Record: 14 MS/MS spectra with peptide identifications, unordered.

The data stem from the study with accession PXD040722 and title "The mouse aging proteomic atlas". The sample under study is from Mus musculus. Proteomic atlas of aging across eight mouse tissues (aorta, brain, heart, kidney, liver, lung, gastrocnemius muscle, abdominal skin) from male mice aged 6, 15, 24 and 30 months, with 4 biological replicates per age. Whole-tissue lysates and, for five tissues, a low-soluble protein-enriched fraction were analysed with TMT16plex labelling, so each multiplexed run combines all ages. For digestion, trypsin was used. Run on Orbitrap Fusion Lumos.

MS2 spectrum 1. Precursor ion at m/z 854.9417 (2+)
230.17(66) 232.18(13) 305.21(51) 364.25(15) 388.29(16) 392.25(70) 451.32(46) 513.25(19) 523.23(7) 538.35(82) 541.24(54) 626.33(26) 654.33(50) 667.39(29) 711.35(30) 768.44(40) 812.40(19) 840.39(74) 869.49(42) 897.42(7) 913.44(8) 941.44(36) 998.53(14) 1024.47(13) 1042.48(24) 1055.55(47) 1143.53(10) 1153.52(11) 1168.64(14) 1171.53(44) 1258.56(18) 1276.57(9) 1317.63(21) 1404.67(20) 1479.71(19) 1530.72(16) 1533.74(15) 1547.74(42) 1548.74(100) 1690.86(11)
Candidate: [+304.2071]-SC[+45.9877]LGETTESK[+304.2071] - 0.90
Precursor neutral mass: 1707.869 Da
Explained peaks: y2+ at 538.35, b5+ at 840.39, b1+ at 392.25, b2+ at 541.24, tag ion at 305.21, b3+ at 654.33, y7+ at 1055.55, y1+ at 451.32, b8+ at 1171.53, y5+ at 869.49, y4+ at 768.44, b6+ at 941.44, b4+ at 711.35, y3+ at 667.39, a3+ at 626.33, b7+ at 1042.48, y9+ at 1317.63, a5+ at 812.40, a2+ at 513.25, b9+ at 1258.56, a1+ at 364.25, y8+ at 1168.64, y6+ at 998.53, b7-H2O+ at 1024.47, b8-H2O+ at 1153.52, a8+ at 1143.53, a6+ at 913.44, b2-H2O+ at 523.23

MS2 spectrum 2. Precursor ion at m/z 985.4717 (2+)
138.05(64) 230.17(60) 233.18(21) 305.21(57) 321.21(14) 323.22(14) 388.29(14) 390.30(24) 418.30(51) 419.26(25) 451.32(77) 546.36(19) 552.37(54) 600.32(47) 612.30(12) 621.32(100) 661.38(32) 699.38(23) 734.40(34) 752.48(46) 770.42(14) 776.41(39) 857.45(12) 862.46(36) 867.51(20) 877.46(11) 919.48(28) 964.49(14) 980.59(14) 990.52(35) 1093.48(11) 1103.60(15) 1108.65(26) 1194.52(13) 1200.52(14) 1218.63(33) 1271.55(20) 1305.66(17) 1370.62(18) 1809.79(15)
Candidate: [+304.2071]-LQDDTSC[+45.9877]SAVC[+45.9877]K[+304.2071] - 0.90
Precursor neutral mass: 1968.929 Da
Explained peaks: y1+ at 451.32, tag ion at 305.21, b1+ at 418.30, y2+ at 600.32, b4+ at 776.41, b3+ at 661.38, a1+ at 390.30, y3+ at 699.38, b9+ at 1271.55, b2+ at 546.36, b10+ at 1370.62, b6+ at 964.49, b8+ at 1200.52, y4+ at 770.42, y8+ at 1194.52, y5+ at 857.45, y7+ at 1093.48, b5+ at 877.46

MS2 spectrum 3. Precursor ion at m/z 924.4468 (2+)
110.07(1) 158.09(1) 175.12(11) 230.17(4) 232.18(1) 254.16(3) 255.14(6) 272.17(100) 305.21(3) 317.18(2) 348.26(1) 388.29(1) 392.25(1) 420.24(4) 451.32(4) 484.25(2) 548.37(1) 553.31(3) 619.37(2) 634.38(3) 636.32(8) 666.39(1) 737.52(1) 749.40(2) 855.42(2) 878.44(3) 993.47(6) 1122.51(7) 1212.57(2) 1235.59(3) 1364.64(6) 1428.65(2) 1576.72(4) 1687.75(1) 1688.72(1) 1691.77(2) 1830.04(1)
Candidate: [TMTpro]-DTDLEDELEPDPR - 0.99
Intensity explained: 85%
Cleavages seen: 10 of 12
Precursor neutral mass: 1846.879 Da
Explained peaks: y2+ at 272.17, y1+ at 175.12, b3+ at 636.32, b7+ at 1122.51, y2-NH3+ at 255.14, b9+ at 1364.64, b6+ at 993.47, b11+ at 1576.72, b1+ at 420.24, b8+ at 1235.59, tag ion at 305.21, b5+ at 878.44, y2-H2O+ at 254.16, y7+ at 855.42, y4+ at 484.25, b4+ at 749.40, y10+ at 1212.57, y12+ at 1428.65, y1-NH3+ at 158.09, a1+ at 392.25

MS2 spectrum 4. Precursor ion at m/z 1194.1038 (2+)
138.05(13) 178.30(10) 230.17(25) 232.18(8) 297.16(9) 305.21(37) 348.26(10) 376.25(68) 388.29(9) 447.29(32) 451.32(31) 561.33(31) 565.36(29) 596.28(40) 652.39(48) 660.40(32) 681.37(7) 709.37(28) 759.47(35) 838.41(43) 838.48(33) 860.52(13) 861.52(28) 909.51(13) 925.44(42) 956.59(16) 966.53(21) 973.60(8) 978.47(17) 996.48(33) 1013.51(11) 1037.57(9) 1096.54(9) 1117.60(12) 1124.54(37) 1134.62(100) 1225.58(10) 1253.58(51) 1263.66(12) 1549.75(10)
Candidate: [+304.2071]-AAC[+45.9877]LESAQEPAGAWSNK[+304.2071] - 0.90
Precursor neutral mass: 2386.193 Da
Explained peaks: y8+ at 1134.62, b1+ at 376.25, b9+ at 1253.58, y3+ at 652.39, b5+ at 838.41, b6+ at 925.44, b3+ at 596.28, tag ion at 305.21, b8+ at 1124.54, y4+ at 838.48, b7+ at 996.48, b2+ at 447.29, y1+ at 451.32, y2+ at 565.36, b4+ at 709.37, y6+ at 966.53, b7-H2O+ at 978.47, y5+ at 909.51, y9+ at 1263.66, y8-NH3+ at 1117.60, a1+ at 348.26, a9+ at 1225.58, a8+ at 1096.54, y7+ at 1037.57, int(PAGA) at 297.16, a4+ at 681.37

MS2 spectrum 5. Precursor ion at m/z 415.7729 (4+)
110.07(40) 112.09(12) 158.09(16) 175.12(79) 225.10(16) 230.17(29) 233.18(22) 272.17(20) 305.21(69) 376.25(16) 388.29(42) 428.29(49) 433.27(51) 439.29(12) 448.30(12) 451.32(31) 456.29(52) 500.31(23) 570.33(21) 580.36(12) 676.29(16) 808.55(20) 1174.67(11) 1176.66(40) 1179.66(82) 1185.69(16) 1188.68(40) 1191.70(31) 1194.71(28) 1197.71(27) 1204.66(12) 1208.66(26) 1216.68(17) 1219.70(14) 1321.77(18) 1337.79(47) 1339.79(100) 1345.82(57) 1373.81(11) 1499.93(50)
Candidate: [TMTpro]-AK[TMTpro]SSAK[TMTpro]R - 0.90
Intensity explained: 18%
Cleavages seen: 4 of 6
Precursor neutral mass: 1659.062 Da
Explained peaks: y1+ at 175.12, tag ion at 305.21, b2+ at 808.55, y1-NH3+ at 158.09, b1+ at 376.25, b3-H2O++ at 439.29, b3++ at 448.30, immonium R-NH3 at 112.09

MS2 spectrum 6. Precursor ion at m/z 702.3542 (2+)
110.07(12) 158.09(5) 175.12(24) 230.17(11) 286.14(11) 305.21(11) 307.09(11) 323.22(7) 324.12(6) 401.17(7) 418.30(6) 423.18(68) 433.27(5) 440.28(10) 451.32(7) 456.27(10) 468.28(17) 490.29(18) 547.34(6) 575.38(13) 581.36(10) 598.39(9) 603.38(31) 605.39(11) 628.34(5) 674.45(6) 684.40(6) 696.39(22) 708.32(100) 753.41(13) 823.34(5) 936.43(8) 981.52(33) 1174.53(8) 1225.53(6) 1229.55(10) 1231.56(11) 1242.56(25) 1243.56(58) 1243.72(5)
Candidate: [+304.2071]-YLDGLDVC[+45.9877]R - 0.90
Precursor neutral mass: 1402.694 Da
Explained peaks: y6+ at 708.32, y3+ at 423.18, b6+ at 981.52, y1+ at 175.12, b3+ at 696.39, b1+ at 468.28, b4+ at 753.41, tag ion at 305.21, int(LDG) at 286.14, y2-NH3+ at 307.09, a1+ at 440.28, b2+ at 581.36, y8+ at 936.43, int(DGLD) at 401.17, y2+ at 324.12, y1-NH3+ at 158.09, y7+ at 823.34

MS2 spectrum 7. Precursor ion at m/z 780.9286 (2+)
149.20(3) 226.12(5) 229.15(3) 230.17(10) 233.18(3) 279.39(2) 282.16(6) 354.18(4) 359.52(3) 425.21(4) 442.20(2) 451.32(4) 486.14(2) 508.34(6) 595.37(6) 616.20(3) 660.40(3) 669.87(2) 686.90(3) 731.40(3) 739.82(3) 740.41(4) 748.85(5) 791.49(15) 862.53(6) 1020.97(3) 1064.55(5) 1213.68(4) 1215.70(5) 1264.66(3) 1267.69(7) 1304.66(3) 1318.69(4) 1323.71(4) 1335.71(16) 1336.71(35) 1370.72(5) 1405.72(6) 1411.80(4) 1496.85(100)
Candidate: [Acetyl]-M[Oxidation]RPQQAPVSGK[TMTpro] - 0.90
Intensity explained: 16%
Cleavages seen: 6 of 10
Precursor neutral mass: 1559.843 Da
Explained peaks: y5+ at 791.49, y6+ at 862.53, b2-CH4SO+ at 282.16, y2+ at 508.34, y3+ at 595.37, y9+ at 1215.70, y1+ at 451.32

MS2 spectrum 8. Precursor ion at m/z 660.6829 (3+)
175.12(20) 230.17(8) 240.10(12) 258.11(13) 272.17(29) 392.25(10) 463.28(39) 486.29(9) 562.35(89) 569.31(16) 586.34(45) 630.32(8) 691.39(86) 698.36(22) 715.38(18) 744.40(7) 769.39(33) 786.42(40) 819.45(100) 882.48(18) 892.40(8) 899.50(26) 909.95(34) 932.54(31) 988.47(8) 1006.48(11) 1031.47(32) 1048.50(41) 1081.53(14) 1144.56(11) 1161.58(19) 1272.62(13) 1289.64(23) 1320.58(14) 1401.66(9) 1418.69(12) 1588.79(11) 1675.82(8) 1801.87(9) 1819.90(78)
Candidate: [+304.2071]-SAVEQLC[+45.9877]LAESARPR - 0.90
Precursor neutral mass: 1979.027 Da
Explained peaks: b5+ at 819.45, b3+ at 562.35, b4+ at 691.39, y5+ at 586.34, y9+ at 1048.50, y7+ at 786.42, b2+ at 463.28, y7-NH3+ at 769.39, y9-NH3+ at 1031.47, b6+ at 932.54, y2+ at 272.17, y8+ at 899.50, y11+ at 1289.64, y6-NH3+ at 698.36, y1+ at 175.12, y10+ at 1161.58, y6+ at 715.38, y8-NH3+ at 882.48, y5-NH3+ at 569.31, b7+ at 1081.53, int(EQ) at 258.11, y11-NH3+ at 1272.62, int(EQ-H2O) at 240.10, y12+ at 1418.69, y14+ at 1588.79, y10-NH3+ at 1144.56, b1+ at 392.25, y12-NH3+ at 1401.66

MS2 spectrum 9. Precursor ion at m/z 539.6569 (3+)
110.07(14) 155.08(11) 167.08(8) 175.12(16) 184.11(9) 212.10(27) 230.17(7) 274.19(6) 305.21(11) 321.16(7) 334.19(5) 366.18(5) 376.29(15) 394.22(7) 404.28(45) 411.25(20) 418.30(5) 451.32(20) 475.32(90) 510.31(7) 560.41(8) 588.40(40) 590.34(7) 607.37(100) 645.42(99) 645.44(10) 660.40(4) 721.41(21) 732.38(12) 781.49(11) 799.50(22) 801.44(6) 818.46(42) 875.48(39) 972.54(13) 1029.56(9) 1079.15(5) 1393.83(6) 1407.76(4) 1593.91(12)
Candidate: [TMTpro]-VALGPGPNPVHVR - 0.99
Intensity explained: 87%
Cleavages seen: 12 of 12
Precursor neutral mass: 1615.949 Da
Explained peaks: y5+ at 607.37, b4+ at 645.42, b2+ at 475.32, b1+ at 404.28, y7+ at 818.46, b3+ at 588.40, y8+ at 875.48, int(PN) at 212.10, b6+ at 799.50, y6+ at 721.41, y3+ at 411.25, y1+ at 175.12, a1+ at 376.29, immonium H at 110.07, y9+ at 972.54, int(GP) at 155.08, tag ion at 305.21, b6-H2O+ at 781.49, y10+ at 1029.56, int(PN-CO) at 184.11, a3+ at 560.41, y3-NH3+ at 394.22, y4+ at 510.31, y5-NH3+ at 590.34, y2+ at 274.19, y7-NH3+ at 801.44, int(PGPN) at 366.18, int(PVH) at 334.19

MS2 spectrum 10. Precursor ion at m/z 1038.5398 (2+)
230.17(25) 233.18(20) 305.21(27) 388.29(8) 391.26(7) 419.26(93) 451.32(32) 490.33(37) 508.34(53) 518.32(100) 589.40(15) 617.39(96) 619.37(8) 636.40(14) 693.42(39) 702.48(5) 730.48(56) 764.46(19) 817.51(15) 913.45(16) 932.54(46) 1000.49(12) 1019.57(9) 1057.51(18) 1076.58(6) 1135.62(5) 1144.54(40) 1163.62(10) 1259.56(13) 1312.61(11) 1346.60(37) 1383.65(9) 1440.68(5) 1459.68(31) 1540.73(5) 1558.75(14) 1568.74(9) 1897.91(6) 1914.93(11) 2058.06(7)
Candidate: [+304.2071]-NVVLSDSGSC[+45.9877]AGQGK[+304.2071] - 0.90
Precursor neutral mass: 2075.065 Da
Explained peaks: b2+ at 518.32, b3+ at 617.39, b1+ at 419.26, b4+ at 730.48, y2+ at 508.34, b6+ at 932.54, y9+ at 1144.54, y4+ at 693.42, a2+ at 490.33, y11+ at 1346.60, y1+ at 451.32, y12+ at 1459.68, tag ion at 305.21, y5+ at 764.46, y8+ at 1057.51, y6+ at 913.45, b5+ at 817.51, a3+ at 589.40, y3+ at 636.40, y13+ at 1558.75, y10+ at 1259.56, y7+ at 1000.49, b10+ at 1312.61, b9+ at 1163.62, b11+ at 1383.65, b13+ at 1568.74, b7+ at 1019.57, y3-NH3+ at 619.37, a1+ at 391.26, b8+ at 1076.58, a4+ at 702.48, a9+ at 1135.62, y13-H2O+ at 1540.73, b12+ at 1440.68

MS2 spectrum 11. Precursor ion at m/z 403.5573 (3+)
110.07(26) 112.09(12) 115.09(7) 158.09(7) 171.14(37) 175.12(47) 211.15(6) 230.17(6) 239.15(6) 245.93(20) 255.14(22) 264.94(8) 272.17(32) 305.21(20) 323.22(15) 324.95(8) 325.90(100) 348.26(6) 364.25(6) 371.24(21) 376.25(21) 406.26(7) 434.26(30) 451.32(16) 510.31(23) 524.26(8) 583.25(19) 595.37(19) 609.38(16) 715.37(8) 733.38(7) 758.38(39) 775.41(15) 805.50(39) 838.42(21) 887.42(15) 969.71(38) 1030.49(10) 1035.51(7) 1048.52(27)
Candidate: [+304.2071]-EC[+45.9877]VRVPR - 0.90
Precursor neutral mass: 1207.650 Da
Explained peaks: y1+ at 175.12, y6-NH3+ at 758.38, y2+ at 272.17, b1+ at 434.26, y4-NH3+ at 510.31, y2-NH3+ at 255.14, b4+ at 838.42, y3+ at 371.24, tag ion at 305.21, b2+ at 583.25, y5-NH3+ at 609.38, y6+ at 775.41, immonium R-NH3 at 112.09, a1+ at 406.26, y1-NH3+ at 158.09

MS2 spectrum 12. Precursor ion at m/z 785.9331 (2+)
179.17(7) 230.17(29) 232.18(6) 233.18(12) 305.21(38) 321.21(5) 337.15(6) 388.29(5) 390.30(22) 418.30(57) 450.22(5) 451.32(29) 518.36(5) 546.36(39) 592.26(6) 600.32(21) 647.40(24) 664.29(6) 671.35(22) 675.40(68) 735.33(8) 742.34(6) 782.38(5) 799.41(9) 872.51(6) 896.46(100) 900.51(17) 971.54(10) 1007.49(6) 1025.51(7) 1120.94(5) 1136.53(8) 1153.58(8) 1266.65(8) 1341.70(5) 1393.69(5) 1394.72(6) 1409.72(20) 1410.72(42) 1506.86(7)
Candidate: [+304.2071]-LQEPQAC[+45.9877]K[+304.2071] - 0.90
Precursor neutral mass: 1569.852 Da
Explained peaks: y5+ at 896.46, b3+ at 675.40, b1+ at 418.30, b2+ at 546.36, tag ion at 305.21, y1+ at 451.32, a3+ at 647.40, y3+ at 671.35, a1+ at 390.30, y2+ at 600.32, b5+ at 900.51, b6+ at 971.54, y4+ at 799.41, y7-NH3+ at 1136.53, y7+ at 1153.58, y6+ at 1025.51, y6-H2O+ at 1007.49, a5+ at 872.51, a2+ at 518.36, y4-NH3+ at 782.38

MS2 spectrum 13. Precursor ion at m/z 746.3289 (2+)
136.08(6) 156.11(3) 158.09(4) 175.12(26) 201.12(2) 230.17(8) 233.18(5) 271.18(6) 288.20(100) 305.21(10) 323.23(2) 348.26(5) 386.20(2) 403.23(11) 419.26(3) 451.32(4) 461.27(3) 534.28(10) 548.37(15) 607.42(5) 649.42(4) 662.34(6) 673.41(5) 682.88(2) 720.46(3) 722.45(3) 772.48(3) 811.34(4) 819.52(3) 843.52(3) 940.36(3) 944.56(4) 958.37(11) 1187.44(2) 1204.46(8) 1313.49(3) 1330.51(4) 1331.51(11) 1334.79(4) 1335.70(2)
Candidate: [+304.2071]-NDQC[+45.9877]YDDIR - 0.90
Precursor neutral mass: 1490.643 Da
Explained peaks: y2+ at 288.20, y1+ at 175.12, y7+ at 958.37, y3+ at 403.23, tag ion at 305.21, b2+ at 534.28, b7+ at 1204.46, b3+ at 662.34, immonium Y at 136.08, y2-NH3+ at 271.18, y1-NH3+ at 158.09, b4+ at 811.34, y7-H2O+ at 940.36, b1+ at 419.26, y3-NH3+ at 386.20

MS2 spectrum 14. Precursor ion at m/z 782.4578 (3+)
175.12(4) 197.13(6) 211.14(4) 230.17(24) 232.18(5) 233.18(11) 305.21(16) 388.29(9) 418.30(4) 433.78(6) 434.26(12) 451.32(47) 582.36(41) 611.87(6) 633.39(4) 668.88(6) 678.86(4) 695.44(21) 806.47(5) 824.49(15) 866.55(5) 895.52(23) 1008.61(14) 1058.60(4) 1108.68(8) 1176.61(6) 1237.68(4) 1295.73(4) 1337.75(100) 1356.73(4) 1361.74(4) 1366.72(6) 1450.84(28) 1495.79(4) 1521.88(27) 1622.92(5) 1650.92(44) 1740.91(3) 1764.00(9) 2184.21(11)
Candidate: [TMTpro]-EK[TMTpro]LENDIAEIMK[TMTpro] - 0.99
Intensity explained: 79%
Cleavages seen: 11 of 11
Precursor neutral mass: 2344.352 Da
Explained peaks: b6+ at 1337.75, y1+ at 451.32, b9+ at 1650.92, y2+ at 582.36, b7+ at 1450.84, b8+ at 1521.88, y5+ at 895.52, y3+ at 695.44, tag ion at 305.21, y4+ at 824.49, y6+ at 1008.61, b1+ at 434.26, b10+ at 1764.00, b4+ at 1108.68, b5++ at 611.87, b2++ at 433.78, y9+ at 1366.72, a9+ at 1622.92, b2+ at 866.55, y4-H2O+ at 806.47, y8+ at 1237.68